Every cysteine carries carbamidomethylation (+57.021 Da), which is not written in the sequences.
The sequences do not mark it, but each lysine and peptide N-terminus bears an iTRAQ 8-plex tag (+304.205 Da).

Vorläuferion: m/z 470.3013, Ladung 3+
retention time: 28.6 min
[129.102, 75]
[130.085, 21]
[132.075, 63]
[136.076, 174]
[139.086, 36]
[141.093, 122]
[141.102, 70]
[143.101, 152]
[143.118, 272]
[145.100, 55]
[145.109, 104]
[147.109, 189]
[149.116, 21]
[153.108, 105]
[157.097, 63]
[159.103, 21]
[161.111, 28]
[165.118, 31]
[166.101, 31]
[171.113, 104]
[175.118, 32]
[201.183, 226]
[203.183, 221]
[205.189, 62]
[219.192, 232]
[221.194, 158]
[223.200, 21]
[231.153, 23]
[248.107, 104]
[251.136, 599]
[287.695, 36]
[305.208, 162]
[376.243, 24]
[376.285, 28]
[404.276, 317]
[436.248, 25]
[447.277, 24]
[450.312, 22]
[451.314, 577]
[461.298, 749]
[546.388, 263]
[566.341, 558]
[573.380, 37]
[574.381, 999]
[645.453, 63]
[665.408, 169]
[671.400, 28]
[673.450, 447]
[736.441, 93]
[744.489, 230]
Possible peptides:
  VGLVAVDK [0.98]
Modifications: only the fixed ones | Elemental formula: C50[13C]14H113N15[15N]2O17 | Calculated monoisotopic mass: 1407.8911 Da | Mass error: -6.4 ppm | Bond coverage: 7 of 7 | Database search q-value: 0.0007 | Order not shown by the fragments: none
Peak labels:
m/z 451.31: y1
m/z 566.34: y2
m/z 665.41: y3
m/z 736.44: y4
m/z 404.28: b1
m/z 461.30: b2
m/z 574.38: b3
m/z 673.45: b4
m/z 744.49: b5
m/z 376.29: a1
m/z 546.39: a3
m/z 645.45: a4
m/z 143.12: int(GL-CO)
m/z 171.11: int(GL)
m/z 305.21: tag ion

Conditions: Proteins were proteolysed with trypsin. These spectra were measured on Q Exactive.